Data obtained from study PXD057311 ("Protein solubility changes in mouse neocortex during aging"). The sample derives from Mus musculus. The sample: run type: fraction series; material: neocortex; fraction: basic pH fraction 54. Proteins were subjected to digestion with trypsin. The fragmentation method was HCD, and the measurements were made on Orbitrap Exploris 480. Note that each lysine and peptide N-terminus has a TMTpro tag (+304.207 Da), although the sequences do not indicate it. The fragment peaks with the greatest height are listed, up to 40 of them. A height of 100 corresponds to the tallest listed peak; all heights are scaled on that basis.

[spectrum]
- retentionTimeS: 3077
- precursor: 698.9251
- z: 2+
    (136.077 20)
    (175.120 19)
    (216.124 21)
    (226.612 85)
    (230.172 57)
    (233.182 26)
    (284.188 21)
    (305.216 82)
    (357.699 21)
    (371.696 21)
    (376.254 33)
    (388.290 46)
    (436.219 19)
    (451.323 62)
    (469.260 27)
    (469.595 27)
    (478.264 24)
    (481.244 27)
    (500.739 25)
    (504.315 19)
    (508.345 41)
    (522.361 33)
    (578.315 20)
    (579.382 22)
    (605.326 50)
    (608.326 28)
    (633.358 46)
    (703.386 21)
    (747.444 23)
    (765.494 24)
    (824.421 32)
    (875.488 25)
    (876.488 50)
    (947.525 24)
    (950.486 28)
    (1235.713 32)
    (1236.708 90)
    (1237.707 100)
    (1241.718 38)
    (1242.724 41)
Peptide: AQELEAK
Reliability: 0.98
Alternative assignments: -
Modified residues: only the fixed ones
Elemental formula: C49[13C]14H107N11[15N]4O19
Monoisotopic mass: 1395.8219 Da
Matched intensity: 21%
Taxon: Mus musculus
Precursor neutral mass: 1395.836 Da
Order taken from the database: L4-E5
Peak identities:
451.323	y1
522.361	y2
376.254	b1
504.315	b2
633.358	b3
875.488	b5
305.216	tag ion